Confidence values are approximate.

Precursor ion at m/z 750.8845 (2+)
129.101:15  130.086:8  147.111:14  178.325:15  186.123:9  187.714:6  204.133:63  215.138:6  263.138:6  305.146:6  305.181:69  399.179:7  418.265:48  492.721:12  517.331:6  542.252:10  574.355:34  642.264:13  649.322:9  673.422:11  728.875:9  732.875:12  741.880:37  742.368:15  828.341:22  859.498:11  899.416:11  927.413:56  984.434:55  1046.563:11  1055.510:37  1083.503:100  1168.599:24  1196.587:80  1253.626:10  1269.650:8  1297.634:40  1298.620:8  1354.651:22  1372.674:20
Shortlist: {"(pyro)-QMRNEWVGVLTGK": 0.99}
PTMs: cyclisation to pyroglutamate on the N-terminus
Chemical formula: C66H105N19O19S
Error: -0.7 ppm
Share of listed intensity explained: 86%
Order not fixed by the main ion series: Q1-R3, N4-E5
Ion assignments:
ion	m/z
y1-H2O	129.101
y1-NH3	130.086
y1	147.111
y2-H2O	186.123
y2	204.133
int. LT	215.138
y3	305.181
b3	399.179
y4	418.265
b8^2+	492.721
y5	517.331
b9^2+	542.252
y6	574.355
b5	642.264
b11^2+	649.322
y7	673.422
precursor-H2O^2+	741.880
precursor-NH3^2+	742.368
b6	828.341
y8	859.498
a7	899.416
b7	927.413
b8	984.434
a9	1055.510
b9	1083.503
b10	1196.587
b11	1297.634
b12	1354.651

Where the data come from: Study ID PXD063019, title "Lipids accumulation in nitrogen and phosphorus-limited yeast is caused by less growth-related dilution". The study's record names Yarrowia lipolytica and Rhodotorula toruloides. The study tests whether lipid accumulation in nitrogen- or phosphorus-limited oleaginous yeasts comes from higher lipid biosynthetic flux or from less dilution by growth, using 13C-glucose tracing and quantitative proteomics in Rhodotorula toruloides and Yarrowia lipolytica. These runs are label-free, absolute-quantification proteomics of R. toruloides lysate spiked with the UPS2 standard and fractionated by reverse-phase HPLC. Experimental condition: strain: IFO0880; material: cells; method: label-free data-dependent acquisition, Orbitrap Fusion Lumos. Peptides were produced with trypsin as the protease. The technique used to fragment the peptides was HCD.